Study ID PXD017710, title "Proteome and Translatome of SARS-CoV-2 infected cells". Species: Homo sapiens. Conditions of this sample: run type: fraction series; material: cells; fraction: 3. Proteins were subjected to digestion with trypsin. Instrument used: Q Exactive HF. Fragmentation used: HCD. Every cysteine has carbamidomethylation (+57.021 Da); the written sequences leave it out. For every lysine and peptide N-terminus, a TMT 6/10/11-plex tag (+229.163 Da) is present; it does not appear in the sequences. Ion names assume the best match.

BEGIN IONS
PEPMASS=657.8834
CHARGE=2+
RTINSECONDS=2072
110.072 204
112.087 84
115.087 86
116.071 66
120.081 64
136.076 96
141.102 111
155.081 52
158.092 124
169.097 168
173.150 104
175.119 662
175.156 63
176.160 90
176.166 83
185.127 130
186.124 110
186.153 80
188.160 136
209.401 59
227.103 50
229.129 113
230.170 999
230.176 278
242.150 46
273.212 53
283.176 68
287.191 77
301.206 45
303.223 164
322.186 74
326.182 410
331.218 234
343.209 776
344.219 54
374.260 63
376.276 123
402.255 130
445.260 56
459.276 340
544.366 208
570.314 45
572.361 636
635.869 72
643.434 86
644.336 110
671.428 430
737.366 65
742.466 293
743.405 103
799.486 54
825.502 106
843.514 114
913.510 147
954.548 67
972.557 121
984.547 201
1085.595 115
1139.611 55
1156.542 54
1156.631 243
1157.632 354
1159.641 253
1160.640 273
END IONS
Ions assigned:
ion	m/z
y1 +R	175.119
y3 +PA	343.209
y6 +ATE	644.336
y7 +V	743.405
y9 +GL	913.510
y10 +A	984.547
b1 +T	331.218
b2 +A	402.255
b3 +G	459.276
b4 +L	572.361
b5 +V	671.428
b6 +A	742.466
b7 +T	843.514
b8 +E	972.557
y1-NH3	158.092
y2-NH3	229.129
y3-NH3	326.182
b7-H2O	825.502
b8-H2O	954.548
a1	303.223
a2	374.260
a4	544.366
a5	643.434
internal-PA-CO	141.102
internal-PA	169.097
internal-EP	227.103
internal-AGL	242.150
R-NH3 immonium	112.087
tag ion	230.170
Possible identities:
* TAGLVATEPAR (very high, 99%)
Precursor mass error: +1.2 ppm; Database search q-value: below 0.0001; From protein: Calpain-15 (CAPN15, O75808); Residues: 110-120; Protein's organism: Homo sapiens; Stretches of unproven order: P9-A10